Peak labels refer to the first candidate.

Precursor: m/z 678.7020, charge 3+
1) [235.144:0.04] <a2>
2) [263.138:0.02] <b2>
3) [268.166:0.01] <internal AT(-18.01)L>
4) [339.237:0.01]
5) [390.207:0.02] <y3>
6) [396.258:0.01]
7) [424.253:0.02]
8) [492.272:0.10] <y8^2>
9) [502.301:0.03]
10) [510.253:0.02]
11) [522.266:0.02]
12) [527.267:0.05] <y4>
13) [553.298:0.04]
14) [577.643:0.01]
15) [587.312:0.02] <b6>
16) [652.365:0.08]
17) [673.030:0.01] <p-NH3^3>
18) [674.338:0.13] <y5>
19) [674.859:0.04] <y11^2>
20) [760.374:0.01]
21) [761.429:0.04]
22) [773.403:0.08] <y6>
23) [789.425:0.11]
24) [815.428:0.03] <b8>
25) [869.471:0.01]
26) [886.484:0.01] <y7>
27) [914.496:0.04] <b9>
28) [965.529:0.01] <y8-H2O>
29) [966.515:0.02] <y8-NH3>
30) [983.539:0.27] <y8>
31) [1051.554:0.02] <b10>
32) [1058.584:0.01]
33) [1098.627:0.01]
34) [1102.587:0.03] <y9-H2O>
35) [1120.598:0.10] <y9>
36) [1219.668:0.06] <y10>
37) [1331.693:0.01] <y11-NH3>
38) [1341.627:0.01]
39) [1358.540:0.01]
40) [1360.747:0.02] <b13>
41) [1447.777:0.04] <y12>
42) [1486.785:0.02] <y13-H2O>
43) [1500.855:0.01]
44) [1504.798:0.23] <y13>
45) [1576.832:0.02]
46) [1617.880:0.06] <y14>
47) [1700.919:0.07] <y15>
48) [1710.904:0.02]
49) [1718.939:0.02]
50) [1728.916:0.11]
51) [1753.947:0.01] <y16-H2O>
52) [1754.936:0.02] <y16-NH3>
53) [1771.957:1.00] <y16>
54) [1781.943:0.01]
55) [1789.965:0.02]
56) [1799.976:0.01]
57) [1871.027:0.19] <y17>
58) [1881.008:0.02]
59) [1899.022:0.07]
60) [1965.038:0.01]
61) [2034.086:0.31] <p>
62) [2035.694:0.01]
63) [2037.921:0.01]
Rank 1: YVAT(-18.01)LGVEVHPLVFHTNR
Assignment confidence: 90%
Chemical formula: C95H144N26O24 | Precursor mass error: -0.2 ppm | Intensity explained: 79% | Bonds covered: 15 of 17 | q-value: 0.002 | Protein match: GTP-binding nuclear protein Ran (Ran, P62827) | Species: Mus musculus | Residues the ladder does not order: T16-R18

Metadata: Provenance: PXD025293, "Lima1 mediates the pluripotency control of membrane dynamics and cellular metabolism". Sample: Mus musculus. Sample conditions: treatment: proximity-dependent biotinylation of Lima1 interactors; extract: anti-biotin antibody enrichment of biotinylated peptides. Proteins were digested with trypsin. The experiment used timsTOF Pro as its mass spectrometer. Charge deconvolution was applied to those fragments whose charge was readable.